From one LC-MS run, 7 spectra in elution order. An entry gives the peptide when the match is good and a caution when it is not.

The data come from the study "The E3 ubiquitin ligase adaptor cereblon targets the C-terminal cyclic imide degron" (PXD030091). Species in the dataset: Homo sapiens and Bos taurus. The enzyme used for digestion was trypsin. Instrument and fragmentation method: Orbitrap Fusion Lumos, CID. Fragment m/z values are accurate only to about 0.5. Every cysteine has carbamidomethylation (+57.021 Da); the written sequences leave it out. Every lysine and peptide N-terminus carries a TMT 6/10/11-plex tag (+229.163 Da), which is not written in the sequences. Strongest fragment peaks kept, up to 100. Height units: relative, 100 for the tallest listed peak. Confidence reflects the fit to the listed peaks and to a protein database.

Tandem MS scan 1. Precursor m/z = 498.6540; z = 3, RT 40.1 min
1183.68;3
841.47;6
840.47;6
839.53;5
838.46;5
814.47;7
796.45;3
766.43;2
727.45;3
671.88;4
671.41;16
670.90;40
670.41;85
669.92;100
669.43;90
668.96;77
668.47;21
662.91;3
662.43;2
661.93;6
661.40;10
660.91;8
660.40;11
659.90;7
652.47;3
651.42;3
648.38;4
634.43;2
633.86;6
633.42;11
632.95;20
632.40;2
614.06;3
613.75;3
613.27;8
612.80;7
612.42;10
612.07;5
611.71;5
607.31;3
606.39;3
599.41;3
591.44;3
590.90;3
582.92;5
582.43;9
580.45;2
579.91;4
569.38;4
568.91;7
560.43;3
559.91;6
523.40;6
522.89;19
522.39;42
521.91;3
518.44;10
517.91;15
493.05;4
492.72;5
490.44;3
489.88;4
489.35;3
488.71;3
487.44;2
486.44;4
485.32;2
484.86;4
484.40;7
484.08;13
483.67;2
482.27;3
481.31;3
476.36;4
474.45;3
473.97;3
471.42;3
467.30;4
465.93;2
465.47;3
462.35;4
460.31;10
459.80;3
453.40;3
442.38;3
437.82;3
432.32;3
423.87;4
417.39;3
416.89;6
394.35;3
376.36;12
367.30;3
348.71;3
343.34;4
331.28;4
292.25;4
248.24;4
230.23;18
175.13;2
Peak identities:
376.36: y1 +K
489.35: y2 +L
517.91: y5^2 +TSK
582.43: y6^2 +E
331.28: b1 +T
460.31: b2 +E
648.38: b4 +TS
Peptide: TETSKLK
Chance of being right: 0.70
Other candidates: TETTVKK (0.20)
More than one peptide fits the precursor and some of the fragments.

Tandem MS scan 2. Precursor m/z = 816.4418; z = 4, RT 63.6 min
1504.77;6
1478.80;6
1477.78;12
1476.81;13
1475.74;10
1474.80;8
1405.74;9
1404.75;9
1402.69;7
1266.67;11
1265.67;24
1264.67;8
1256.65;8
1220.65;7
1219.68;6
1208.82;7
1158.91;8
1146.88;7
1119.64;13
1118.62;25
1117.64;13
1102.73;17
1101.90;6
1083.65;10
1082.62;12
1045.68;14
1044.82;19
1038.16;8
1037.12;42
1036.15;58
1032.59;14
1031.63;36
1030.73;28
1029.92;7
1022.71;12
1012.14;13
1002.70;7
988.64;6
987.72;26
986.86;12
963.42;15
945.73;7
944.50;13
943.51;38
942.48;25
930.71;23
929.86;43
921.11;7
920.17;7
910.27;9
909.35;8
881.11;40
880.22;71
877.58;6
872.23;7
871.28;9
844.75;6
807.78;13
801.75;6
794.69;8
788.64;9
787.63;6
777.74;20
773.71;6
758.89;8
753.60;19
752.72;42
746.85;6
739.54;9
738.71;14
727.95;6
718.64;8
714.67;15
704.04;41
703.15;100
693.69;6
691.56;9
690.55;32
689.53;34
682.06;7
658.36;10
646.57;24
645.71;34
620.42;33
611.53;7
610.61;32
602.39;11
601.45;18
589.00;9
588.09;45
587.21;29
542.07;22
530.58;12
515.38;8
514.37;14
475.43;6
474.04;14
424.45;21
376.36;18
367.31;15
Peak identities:
376.36: y1 +K
367.31: y4^2 +VEE
1219.68: y6 +EK
610.61: y6^2
1504.77: y9 +ADV
788.64: y10^2 +A
844.75: b11^2
880.22: b12^2 +A
1022.71: b15^2 +ADV
1265.67: b17^2 +EK
963.42: b20^3 +VEE
Peptide: TEEPMETEPKGAADVEKVEEK
Chance of being right: 0.95
Modified residues: only the fixed ones
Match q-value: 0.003
From protein: Chromodomain-helicase-DNA-binding protein 4 (CHD4, Q14839)
Residues: 1627-1647

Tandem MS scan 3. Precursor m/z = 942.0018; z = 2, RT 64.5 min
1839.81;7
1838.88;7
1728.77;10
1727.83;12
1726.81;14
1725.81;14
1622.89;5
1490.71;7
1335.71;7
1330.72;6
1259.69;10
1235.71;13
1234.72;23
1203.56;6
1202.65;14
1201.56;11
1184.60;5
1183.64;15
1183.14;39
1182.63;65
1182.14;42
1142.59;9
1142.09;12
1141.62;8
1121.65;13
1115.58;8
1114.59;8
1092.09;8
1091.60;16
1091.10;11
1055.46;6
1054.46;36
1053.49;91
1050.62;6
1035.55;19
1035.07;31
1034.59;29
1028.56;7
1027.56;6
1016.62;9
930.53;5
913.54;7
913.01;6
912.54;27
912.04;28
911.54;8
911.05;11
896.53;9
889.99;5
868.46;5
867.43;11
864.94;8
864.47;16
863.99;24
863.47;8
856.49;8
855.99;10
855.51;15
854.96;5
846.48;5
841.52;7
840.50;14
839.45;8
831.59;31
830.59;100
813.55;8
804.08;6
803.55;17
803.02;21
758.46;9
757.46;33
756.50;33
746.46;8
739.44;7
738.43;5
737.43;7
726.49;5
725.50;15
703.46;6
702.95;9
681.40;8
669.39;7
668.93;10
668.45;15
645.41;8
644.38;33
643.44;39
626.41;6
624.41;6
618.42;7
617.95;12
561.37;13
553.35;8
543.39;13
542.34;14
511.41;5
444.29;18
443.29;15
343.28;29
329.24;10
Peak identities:
830.59: y5
1016.62: y7 +AD
1202.65: y8 +W
1259.69: y9 +G
1330.72: y10 +A
1490.71: y11 +C
553.35: b2 +YC
624.41: b3 +A
681.40: b4 +G
867.43: b5 +W
1053.49: b7 +AD
813.55: y5-NH3
839.45: a5
831.59: y5 isotope
868.46: b5 isotope
1054.46: b7 isotope
1203.56: y8 isotope
Peptide: YCAGWADKIQGR
Chance of being right: 0.99
Modified residues: only the fixed ones
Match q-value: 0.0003

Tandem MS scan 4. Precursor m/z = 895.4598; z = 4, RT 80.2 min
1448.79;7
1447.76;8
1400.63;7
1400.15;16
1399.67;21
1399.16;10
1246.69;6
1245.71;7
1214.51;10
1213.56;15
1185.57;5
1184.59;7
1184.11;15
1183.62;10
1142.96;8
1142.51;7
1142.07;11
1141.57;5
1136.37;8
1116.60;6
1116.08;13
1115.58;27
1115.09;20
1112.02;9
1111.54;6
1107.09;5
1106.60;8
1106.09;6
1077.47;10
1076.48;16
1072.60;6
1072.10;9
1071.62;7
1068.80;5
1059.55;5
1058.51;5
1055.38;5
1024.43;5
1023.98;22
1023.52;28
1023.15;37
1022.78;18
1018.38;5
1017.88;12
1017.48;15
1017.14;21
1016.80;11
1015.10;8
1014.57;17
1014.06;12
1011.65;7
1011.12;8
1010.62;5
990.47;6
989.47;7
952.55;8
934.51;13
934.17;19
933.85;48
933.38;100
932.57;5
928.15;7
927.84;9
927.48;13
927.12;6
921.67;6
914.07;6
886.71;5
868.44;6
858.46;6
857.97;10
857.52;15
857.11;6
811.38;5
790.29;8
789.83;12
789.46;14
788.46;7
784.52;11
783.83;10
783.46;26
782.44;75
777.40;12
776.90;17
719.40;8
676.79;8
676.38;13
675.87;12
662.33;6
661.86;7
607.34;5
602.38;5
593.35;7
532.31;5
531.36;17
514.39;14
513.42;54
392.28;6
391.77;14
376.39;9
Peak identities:
376.39: y1 +K
513.42: y2 +H
782.44: y5 +GPD
391.77: y5^2
1010.62: y7 +ID
857.52: y13^2
914.07: y14^2 +L
1014.57: y16^2 +SL
1071.62: y17^2 +D
1115.58: y18^2 +S
1184.11: y19^2 +H
789.46: y19^3
531.36: b2 +WD
602.38: b3 +A
788.46: b4 +W
989.47: b6 +SN
1076.48: b7 +S
1213.56: b8 +H
607.34: b8^2
675.87: b9^2 +H
719.40: b10^2 +S
776.90: b11^2 +D
933.85: b14^2 +SLL
1112.02: b17^2 +SLR
1399.67: b22^2
1023.15: b25^3 +GPD
1058.51: b7-H2O
1059.55: b7-NH3
514.39: y2 isotope
532.31: b2 isotope
783.46: y5 isotope
1077.47: b7 isotope
1214.51: b8 isotope
Peptide: WDAWSNSHHSDSLLSLRPLHIDGPDHK
Chance of being right: 0.99
Modified residues: only the fixed ones
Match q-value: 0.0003
From protein: Beta-crystallin B3 (CRYBB3, P19141)
Residues: 89-115

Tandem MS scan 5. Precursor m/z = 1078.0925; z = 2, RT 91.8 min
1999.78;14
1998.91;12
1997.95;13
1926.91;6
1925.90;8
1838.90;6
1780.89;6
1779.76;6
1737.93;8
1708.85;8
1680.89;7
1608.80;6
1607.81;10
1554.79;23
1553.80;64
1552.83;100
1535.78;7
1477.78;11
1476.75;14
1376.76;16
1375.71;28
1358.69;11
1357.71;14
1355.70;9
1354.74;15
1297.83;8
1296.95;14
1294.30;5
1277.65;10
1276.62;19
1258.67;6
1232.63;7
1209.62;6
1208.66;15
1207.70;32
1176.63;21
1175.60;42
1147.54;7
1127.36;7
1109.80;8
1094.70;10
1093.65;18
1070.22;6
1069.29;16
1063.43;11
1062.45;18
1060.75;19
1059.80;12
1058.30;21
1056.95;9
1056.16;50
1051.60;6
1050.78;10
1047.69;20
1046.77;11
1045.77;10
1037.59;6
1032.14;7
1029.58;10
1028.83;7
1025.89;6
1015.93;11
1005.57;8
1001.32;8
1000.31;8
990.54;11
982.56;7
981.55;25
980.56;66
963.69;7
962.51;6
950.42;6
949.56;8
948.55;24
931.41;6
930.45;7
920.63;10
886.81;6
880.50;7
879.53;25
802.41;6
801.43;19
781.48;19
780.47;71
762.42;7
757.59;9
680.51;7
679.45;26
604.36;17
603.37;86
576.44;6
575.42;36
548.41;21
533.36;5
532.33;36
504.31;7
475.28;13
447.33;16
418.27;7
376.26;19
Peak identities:
376.26: y1 +K
548.41: y3 +TA
679.45: y4 +M
780.47: y5 +T
879.53: y6 +V
980.56: y7 +T
1093.65: y8 +I
1207.70: y9 +N
1354.74: y10 +F
1552.83: y12 +PT
1737.93: y15 +GGA
1838.90: y16 +T
418.27: b2 +ST
475.28: b3 +G
532.33: b4 +G
603.37: b5 +A
801.43: b7 +PT
948.55: b8 +F
1062.45: b9 +N
1175.60: b10 +I
1276.62: b11 +T
1375.71: b12 +V
1476.75: b13 +T
1607.81: b14 +M
1708.85: b15 +T
762.42: y5-H2O
962.51: y7-H2O
963.69: y7-NH3
1535.78: y12-NH3
930.45: b8-H2O
1258.67: b11-H2O
1357.71: b12-H2O
504.31: a4
575.42: a5
1147.54: a10
447.33: y2 or a3
1069.29: parent-H2O^2
533.36: b4 isotope
680.51: y4 isotope
781.48: y5 isotope
802.41: b7 isotope
880.50: y6 isotope
949.56: b8 isotope
981.55: y7 isotope
1063.43: b9 isotope
1094.70: y8 isotope
1176.63: b10 isotope
1208.66: y9 isotope
1277.65: b11 isotope
1355.70: y10 isotope
1376.76: b12 isotope
1477.78: b13 isotope
1553.80: y12 isotope
1608.80: b14 isotope
Peptide: STGGAPTFNITVTMTAK
Chance of being right: 0.99
Modified residues: only the fixed ones
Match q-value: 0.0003

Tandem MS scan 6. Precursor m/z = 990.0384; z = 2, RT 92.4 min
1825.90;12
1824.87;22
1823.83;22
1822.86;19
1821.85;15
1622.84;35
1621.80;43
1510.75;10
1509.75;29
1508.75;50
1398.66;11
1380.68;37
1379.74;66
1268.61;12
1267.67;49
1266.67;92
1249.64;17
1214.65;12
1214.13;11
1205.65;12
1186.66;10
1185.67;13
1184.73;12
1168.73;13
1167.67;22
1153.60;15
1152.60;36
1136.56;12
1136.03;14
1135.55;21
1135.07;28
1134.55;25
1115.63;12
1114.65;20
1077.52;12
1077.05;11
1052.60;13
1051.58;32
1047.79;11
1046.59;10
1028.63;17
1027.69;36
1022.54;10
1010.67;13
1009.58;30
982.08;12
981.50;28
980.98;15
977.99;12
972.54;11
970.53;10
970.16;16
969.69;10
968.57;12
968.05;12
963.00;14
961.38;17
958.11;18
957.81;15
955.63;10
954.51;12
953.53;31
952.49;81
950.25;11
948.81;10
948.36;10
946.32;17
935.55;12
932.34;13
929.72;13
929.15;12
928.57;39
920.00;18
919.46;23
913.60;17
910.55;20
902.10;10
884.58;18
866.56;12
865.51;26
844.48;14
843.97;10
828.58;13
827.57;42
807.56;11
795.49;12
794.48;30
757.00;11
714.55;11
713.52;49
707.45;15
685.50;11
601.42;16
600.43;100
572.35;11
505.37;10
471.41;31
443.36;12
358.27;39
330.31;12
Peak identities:
707.45: y7
794.48: y8 +S
865.51: y9 +A
952.49: y10 +S
1051.58: y11 +V
1152.60: y12 +T
1266.67: y13 +N
1379.74: y14 +I
1508.75: y15 +E
1621.80: y16 +I
358.27: b1 +Q
471.41: b2 +I
600.43: b3 +E
713.52: b4 +I
827.57: b5 +N
928.57: b6 +T
1027.69: b7 +V
1114.65: b8 +S
1185.67: b9 +A
1249.64: y13-NH3
910.55: b6-H2O
1009.58: b7-H2O
1167.67: b9-H2O
330.31: a1
443.36: a2
572.35: a3
685.50: a4
980.98: parent-H2O^2
601.42: b3 isotope
714.55: b4 isotope
795.49: y8 isotope
828.58: b5 isotope
866.56: y9 isotope
953.53: y10 isotope
1028.63: b7 isotope
1052.60: y11 isotope
1115.63: b8 isotope
1153.60: y12 isotope
1168.73: b9-H2O isotope
1186.66: b9 isotope
1267.67: y13 isotope
1380.68: y14 isotope
1509.75: y15 isotope
1622.84: y16 isotope
Peptide: QIEINTVSASFGGLASR
Chance of being right: 0.99
Modified residues: only the fixed ones
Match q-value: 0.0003
From protein: Glutathione synthetase (GSS, Q5EAC2)
Residues: 142-158

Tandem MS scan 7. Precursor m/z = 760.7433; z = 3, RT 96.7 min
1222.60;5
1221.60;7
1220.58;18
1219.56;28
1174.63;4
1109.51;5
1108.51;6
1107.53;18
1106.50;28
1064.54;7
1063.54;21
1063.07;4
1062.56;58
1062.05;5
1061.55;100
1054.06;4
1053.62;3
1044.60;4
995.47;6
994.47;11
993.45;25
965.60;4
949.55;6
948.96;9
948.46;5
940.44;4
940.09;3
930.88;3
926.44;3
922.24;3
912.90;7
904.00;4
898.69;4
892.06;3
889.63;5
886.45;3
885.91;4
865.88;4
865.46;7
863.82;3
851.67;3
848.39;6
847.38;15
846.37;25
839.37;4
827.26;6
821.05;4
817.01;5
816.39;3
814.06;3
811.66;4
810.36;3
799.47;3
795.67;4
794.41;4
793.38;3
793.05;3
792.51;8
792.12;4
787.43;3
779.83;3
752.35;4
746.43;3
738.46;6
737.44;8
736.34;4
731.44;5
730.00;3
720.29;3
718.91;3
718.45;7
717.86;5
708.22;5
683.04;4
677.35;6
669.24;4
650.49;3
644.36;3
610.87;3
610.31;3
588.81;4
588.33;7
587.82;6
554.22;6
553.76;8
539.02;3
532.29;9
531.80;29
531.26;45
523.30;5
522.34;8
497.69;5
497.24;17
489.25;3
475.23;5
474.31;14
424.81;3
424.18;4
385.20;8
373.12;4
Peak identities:
385.20: y3 +PIR
522.34: y4 +H
737.44: y6 +SQ
865.46: y7 +Q
1061.55: y9 +PV
531.26: y9^2
1174.63: y10 +I
587.82: y10^2
644.36: y11^2 +L
474.31: b2 +MI
731.44: b4 +PC
846.37: b5 +D
993.45: b6 +F
497.24: b6^2
1106.50: b7 +L
553.76: b7^2
1219.56: b8 +I
948.96: b14^2
475.23: b2 isotope
847.38: b5 isotope
994.47: b6 isotope
1107.53: b7 isotope
1220.58: b8 isotope
Peptide: MIPCDFLIPVQSQHPIR
Chance of being right: 0.99
Modified residues: only the fixed ones
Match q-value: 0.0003
From protein: Glucose-6-phosphate isomerase (GPI, Q3ZBD7)
Residues: 401-417